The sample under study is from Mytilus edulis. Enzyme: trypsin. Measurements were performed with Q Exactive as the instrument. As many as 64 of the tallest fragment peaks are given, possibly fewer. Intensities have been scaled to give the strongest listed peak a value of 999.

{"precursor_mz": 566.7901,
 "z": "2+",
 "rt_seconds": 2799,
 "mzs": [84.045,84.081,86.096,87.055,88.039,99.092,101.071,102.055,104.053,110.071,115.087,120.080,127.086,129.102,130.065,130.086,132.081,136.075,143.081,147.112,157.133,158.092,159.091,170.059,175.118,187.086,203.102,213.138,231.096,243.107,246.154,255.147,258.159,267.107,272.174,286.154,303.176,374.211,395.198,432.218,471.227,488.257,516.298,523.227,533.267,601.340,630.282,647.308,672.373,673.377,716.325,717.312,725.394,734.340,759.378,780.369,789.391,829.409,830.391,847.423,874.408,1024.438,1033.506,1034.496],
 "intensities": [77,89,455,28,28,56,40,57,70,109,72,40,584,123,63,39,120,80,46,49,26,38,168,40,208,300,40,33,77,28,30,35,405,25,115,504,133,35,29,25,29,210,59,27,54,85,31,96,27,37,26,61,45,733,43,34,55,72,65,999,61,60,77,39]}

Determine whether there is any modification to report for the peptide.
No reportable modification.

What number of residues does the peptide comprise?
9 residues.

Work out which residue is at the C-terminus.
Arginine (R)

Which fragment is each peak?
{"175.118": "y1", "303.176": "y2", "432.218": "y3", "533.267": "y4", "647.308": "y5", "734.340": "y6", "847.423": "y7", "1033.506": "y8", "286.154": "b2", "158.092": "y1-NH3", "630.282": "y5-NH3", "716.325": "y6-H2O", "717.312": "y6-NH3", "829.409": "y7-H2O", "258.159": "a2", "203.102": "int TE-CO", "231.096": "int TE", "84.045": "imm E-H2O", "86.096": "imm L/I", "87.055": "imm N", "101.071": "imm Q", "102.055": "imm E", "159.091": "imm W"}

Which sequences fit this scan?
VWISNTEQR, probability 99%

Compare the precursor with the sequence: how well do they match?
By calculation the m/z is 566.7909, which means an error of -1.4 ppm.

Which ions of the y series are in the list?
y1, y2, y3, y4, y5, y6, y7 and y8.

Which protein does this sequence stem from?
Uncharacterized protein (MEDL_57532, A0A8S3UWB9), residues 535 to 543 (not unique: other genes encoding it, 1).